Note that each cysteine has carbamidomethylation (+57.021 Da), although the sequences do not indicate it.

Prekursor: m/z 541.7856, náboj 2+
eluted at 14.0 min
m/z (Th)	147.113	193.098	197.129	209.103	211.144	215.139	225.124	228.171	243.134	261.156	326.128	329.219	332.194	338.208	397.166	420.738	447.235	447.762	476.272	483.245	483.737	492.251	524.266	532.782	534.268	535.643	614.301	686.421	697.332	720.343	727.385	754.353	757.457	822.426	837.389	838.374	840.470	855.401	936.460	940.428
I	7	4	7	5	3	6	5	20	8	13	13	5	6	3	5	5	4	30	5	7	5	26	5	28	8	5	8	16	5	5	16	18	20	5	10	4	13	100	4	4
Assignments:
  147.113 y1 +K
  261.156 y2 +N
  447.235 y3 +W
  534.268 y4 +S
  697.332 y5 +Y
  754.353 y6 +G
  855.401 y7 +T
  492.251 y8²⁺ +K
  228.171 b2 +VK
  329.219 b3 +T
  936.460 b8
  837.389 y7-H2O
  838.374 y7-NH3
  483.245 y8-H2O²⁺
  483.737 y8-NH3²⁺
  211.144 b2-NH3
  532.782 precursor-H2O²⁺
Likeliest peptide: VKTGYSWNK - 0.99
Modified residues: none
Elemental formula: C50H75N13O14
Theoretical neutral mass: 1081.5556 Da
Error: +0.9 ppm
Intensity explained: 57%
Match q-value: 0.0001
Precursor neutral mass: 1081.557 Da
Order taken from the database: none

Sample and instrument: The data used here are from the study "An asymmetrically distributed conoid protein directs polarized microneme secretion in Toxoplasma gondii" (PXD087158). Organism of origin: Toxoplasma gondii ME49. Conditions of this sample: extract: streptavidin enrichment of biotinylated proteins, in-gel tryptic digest. Proteolytic enzyme: trypsin.